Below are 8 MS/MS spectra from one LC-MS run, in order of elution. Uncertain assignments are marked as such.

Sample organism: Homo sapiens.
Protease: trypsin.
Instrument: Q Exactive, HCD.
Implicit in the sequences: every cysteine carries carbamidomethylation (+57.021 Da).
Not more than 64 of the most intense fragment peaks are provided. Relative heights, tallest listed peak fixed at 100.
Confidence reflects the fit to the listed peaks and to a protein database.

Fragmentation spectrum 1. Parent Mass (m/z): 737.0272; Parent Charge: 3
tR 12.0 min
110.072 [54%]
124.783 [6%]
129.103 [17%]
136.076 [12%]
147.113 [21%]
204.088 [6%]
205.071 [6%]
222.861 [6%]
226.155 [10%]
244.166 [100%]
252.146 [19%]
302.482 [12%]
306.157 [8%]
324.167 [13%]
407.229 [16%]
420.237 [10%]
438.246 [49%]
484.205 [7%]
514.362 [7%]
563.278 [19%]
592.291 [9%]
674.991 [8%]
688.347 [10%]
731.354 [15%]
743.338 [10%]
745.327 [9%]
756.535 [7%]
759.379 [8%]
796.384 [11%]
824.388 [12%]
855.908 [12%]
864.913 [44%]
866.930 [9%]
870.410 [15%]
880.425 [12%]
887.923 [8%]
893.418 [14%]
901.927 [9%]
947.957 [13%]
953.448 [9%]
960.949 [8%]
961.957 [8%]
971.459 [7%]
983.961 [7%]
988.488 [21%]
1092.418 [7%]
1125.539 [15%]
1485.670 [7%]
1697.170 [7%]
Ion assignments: y1 (147.113), y2 (244.166), y3 (407.229), y6 (688.347), y7 (759.379), y9 (988.488), y10 (1125.539), y10^2 (563.278), y14^2 (796.384), y15^2 (864.913), b3 (324.167), y1-H2O (129.103), y2-H2O (226.155), y8-NH3 (870.410), y9-NH3 (971.459), y15-H2O^2 (855.908), b3-H2O (306.157), b15-NH3^2 (824.388), Imm-H (110.072), Imm-Y (136.076)
Best match: VSHRHSEHIHTQAGSHYPK picked at isotope +1 (prob. 90%)
Modified residues: none; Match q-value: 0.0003

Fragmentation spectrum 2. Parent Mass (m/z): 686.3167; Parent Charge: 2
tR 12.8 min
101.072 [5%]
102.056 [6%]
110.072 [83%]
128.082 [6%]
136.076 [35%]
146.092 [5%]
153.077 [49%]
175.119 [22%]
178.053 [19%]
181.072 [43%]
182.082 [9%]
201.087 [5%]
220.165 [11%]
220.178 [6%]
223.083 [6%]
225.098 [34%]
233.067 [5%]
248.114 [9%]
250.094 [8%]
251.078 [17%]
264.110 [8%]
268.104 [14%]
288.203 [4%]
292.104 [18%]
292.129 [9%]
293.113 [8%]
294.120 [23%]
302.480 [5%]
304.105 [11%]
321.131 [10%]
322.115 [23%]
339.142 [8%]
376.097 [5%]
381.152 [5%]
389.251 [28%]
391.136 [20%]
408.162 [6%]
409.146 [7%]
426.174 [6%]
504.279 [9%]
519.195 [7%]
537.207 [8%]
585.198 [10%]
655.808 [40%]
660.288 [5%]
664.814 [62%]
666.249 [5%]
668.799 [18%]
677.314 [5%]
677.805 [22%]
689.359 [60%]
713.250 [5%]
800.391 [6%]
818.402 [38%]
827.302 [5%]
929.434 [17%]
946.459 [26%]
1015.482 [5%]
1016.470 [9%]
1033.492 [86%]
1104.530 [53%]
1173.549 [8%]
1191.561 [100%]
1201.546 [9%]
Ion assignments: y1 (175.119), y2 (288.203), y3 (389.251), y4 (504.279), y6 (689.359), y7 (818.402), y8 (946.459), y9 (1033.492), y10 (1104.530), y11 (1191.561), b1 (181.072), b2 (268.104), b3 (339.142), b4 (426.174), y7-H2O (800.391), y8-NH3 (929.434), y9-H2O (1015.482), y9-NH3 (1016.470), y11-H2O (1173.549), b2-H2O (250.094), b3-H2O (321.131), b4-H2O (408.162), b5-NH3 (537.207), b6-NH3 (666.249), a1 (153.077), precursor-H2O^2 (677.314), precursor-NH3^2 (677.805), Imm-Q (101.072), Imm-E (102.056), Imm-H (110.072)
Best match: (+43.01)-HSASQEGQDTIR (prob. 90%)
Modified residues: carbamylation on the N-terminus; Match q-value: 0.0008

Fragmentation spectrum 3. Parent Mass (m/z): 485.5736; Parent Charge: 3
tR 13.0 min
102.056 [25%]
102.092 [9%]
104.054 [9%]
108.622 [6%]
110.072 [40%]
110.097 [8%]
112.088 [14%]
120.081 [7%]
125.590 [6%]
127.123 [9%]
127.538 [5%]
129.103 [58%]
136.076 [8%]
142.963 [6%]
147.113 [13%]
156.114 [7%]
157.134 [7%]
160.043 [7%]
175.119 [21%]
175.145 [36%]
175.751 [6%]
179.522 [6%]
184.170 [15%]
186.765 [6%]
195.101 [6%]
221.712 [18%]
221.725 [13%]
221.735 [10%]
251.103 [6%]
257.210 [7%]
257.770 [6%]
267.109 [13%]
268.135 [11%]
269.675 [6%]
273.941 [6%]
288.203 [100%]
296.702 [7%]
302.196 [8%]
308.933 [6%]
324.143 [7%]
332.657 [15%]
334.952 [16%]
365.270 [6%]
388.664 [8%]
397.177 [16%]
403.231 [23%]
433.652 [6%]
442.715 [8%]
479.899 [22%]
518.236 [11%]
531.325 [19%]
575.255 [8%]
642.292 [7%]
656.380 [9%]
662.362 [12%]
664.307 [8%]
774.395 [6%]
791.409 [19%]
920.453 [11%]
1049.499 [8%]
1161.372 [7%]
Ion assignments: y1 (175.119), y2 (288.203), y3 (403.231), y4 (531.325), y5 (662.362), y6 (791.409), y7 (920.453), y8 (1049.499), b4^2 (268.135), b5 (664.307), b5^2 (332.657), b6^2 (397.177), y10-NH3^2 (642.292), b3-NH3^2 (195.101), b4-NH3 (518.236), b5-NH3^2 (324.143), b6-NH3^2 (388.664), b9-H2O^2 (575.255), a1 (127.123), precursor-NH3^3 (479.899), int HE (267.109), Imm-E (102.056), Imm-M (104.054), Imm-H (110.072), Imm-R-NH3 (112.088)
Best match: (+26.02)-KNHEEEMKDLR (prob. 25%)

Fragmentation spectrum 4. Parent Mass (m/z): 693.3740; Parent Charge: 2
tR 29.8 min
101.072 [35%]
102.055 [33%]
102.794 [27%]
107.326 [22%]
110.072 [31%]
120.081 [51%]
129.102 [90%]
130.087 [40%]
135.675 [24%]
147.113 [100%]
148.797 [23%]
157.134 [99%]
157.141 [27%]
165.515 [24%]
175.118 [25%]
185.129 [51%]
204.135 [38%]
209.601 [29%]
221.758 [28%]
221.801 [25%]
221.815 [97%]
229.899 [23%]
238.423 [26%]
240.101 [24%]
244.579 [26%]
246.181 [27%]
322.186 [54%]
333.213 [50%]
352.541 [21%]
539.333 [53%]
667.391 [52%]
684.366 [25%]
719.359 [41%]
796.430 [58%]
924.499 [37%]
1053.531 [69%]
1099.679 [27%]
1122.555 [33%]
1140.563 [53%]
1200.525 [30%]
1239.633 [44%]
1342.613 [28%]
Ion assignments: y1 (147.113), y2 (246.181), y3 (333.213), y6 (719.359), b4 (539.333), b5 (667.391), b6 (796.430), b7 (924.499), b8 (1053.531), b9 (1140.563), b10 (1239.633), y1-H2O (129.102), y1-NH3 (130.087), b9-H2O (1122.555), precursor-H2O^2 (684.366), Imm-Q (101.072), Imm-E (102.055)
Best match: (+27.99)-RQLLQEQESVK (prob. 60%)

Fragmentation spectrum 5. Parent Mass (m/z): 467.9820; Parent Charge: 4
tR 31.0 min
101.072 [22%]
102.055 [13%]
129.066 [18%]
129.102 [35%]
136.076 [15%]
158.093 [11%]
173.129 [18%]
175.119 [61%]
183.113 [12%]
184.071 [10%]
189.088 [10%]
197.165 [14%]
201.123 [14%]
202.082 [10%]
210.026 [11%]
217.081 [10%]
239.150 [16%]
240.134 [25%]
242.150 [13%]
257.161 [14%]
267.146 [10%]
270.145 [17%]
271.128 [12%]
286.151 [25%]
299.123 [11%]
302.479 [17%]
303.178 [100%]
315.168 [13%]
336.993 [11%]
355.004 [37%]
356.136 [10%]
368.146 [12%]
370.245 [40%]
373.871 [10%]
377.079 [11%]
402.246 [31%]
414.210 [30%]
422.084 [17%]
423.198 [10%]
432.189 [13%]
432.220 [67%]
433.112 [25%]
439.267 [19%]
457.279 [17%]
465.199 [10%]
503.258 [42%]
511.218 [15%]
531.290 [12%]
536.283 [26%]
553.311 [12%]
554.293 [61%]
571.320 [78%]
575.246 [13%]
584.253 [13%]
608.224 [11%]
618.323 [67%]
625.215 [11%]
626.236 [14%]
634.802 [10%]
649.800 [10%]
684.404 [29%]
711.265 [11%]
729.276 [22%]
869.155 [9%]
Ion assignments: y1 (175.119), y2 (303.178), y3 (432.220), y4 (503.258), y6 (729.276), y8^2 (465.199), y11^2 (649.800), b2 (257.161), b3 (370.245), b4 (457.279), b5 (571.320), b6 (684.404), y1-NH3 (158.093), y2-NH3 (286.151), y3-H2O (414.210), y5-NH3 (625.215), y6-H2O (711.265), y6-H2O^2 (356.136), y10-H2O^2 (584.253), b2-H2O (239.150), b2-NH3 (240.134), b4-H2O (439.267), b5-H2O (553.311), b5-NH3 (554.293), int IS-CO (173.129), int IS-H2O (183.113), int SN-H2O (184.071), int IS (201.123), int SN (202.082), int QI (242.150), int ISN (315.168), Imm-Q (101.072), Imm-E (102.055)
Best match: KQISNLQQSISDAEQR and an aluminium ion in place of three protons (+23.958 Da), position not fixed by the fragments (prob. 90%)

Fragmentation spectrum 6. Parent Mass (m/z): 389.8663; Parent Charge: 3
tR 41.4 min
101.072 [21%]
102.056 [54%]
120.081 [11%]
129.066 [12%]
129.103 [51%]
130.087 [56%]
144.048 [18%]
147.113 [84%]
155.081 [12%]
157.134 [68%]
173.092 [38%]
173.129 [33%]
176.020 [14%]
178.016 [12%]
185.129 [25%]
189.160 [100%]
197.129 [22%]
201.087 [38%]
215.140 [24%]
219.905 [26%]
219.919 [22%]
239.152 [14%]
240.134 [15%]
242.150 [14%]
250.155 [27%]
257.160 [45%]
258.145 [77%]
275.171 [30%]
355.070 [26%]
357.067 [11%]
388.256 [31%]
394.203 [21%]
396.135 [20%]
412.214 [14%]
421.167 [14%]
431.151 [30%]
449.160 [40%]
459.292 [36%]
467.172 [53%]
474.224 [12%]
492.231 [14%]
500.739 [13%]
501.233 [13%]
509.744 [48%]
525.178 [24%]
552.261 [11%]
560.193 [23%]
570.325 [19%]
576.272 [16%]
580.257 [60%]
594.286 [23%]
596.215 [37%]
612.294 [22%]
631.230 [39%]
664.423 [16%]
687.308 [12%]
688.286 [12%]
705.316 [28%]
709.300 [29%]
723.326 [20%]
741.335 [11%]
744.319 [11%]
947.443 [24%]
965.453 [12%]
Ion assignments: y1 (147.113), y2 (275.171), y3 (388.256), y4 (459.292), y5 (612.294), y6 (741.335), y8^2 (492.231), b2 (185.129), b6 (709.300), y1-H2O (129.103), y1-NH3 (130.087), y2-H2O (257.160), y2-NH3 (258.145), y5-H2O (594.286), y6-H2O (723.326), y8-H2O (965.453), a2 (157.134), int LEE(+23.96) (396.135), int LEE(+23.96)A (467.172), int ELEE(+23.96) (525.178), Imm-Q (101.072), Imm-E (102.056)
Best match: LAELEEALQK with an aluminium ion in place of three protons (+23.958 Da); the site is not settled (prob. 90%)

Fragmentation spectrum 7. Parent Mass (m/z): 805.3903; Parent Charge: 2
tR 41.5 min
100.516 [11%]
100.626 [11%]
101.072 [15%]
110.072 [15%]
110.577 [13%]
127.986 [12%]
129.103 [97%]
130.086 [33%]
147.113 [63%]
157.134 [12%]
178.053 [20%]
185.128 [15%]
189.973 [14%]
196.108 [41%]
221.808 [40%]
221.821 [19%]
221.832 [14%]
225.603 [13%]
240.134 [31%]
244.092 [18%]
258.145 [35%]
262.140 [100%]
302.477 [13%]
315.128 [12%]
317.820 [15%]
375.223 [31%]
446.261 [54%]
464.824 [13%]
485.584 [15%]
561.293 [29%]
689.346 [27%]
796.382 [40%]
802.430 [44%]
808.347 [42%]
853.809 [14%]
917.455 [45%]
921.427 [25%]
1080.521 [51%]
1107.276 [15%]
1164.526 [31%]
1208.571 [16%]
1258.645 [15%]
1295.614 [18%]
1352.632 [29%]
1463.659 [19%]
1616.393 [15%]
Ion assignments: y1 (147.113), y2 (262.140), y3 (375.223), y4 (446.261), y5 (561.293), y6 (689.346), y7 (802.430), y8 (917.455), y9 (1080.521), y10 (1208.571), y11 (1295.614), y12 (1352.632), b2 (258.145), b7 (808.347), b8 (921.427), b10 (1164.526), b13 (1463.659), y1-NH3 (130.086), b2-H2O (240.134), a1 (129.103), precursor-H2O^2 (796.382), int AI-CO (157.134), int AI (185.128), int QD (244.092), int QDA (315.128), Imm-Q (101.072)
Best match: (+27.99)-KTGSQYDIQDAIDK (prob. 55%); KT(+27.99)GSQYDIQDAIDK (prob. 30%)
The doubt is over which residue is modified.

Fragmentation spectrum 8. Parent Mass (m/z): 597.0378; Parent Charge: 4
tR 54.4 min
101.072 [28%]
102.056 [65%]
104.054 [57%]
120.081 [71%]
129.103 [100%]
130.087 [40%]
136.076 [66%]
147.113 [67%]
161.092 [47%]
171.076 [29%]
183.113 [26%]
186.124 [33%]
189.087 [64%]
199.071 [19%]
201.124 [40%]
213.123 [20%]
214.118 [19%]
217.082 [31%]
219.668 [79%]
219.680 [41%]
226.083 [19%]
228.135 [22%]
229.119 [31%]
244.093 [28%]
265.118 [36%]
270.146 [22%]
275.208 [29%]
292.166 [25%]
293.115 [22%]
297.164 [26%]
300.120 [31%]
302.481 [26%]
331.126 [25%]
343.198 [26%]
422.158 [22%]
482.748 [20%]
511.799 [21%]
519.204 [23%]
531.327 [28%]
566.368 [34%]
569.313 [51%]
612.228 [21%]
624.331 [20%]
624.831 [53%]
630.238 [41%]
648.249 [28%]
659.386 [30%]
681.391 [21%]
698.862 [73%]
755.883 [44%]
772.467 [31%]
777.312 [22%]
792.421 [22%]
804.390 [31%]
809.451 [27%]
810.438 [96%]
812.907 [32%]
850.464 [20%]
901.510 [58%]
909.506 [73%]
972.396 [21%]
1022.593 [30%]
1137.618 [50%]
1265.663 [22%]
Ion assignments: y1 (147.113), y2 (275.208), y4 (566.368), y5 (681.391), y6 (810.438), y7 (909.506), y8 (1022.593), y8^2 (511.799), y9 (1137.618), y9^2 (569.313), y11^2 (698.862), y12^2 (755.883), y13^2 (812.907), b2 (189.087), b5 (519.204), b6 (648.249), y1-H2O (129.103), y1-NH3 (130.087), y6-H2O (792.421), y10-H2O^2 (624.331), y10-NH3^2 (624.831), y13-NH3^2 (804.390), b2-H2O (171.076), b3-H2O (300.120), b6-H2O (630.238), b9-NH3 (972.396), a2 (161.092), int SQ(+0.98)-H2O (199.071), int DL-CO (201.124), int SQ(+0.98) (217.082), int LN (228.135), int DL (229.119), int Q(+0.98)N (244.093), int YK (292.166), int SQ(+0.98)N (331.126), Imm-Q (101.072), Imm-E (102.056), Imm-M (104.054), Imm-Y (136.076)
Best match: TSQ(+0.98)NSELNNMQDLVEDYKKK (prob. 70%); TSQN(+0.98)SELNNMQDLVEDYKKK (prob. 30%)
The doubt is over which residue is modified.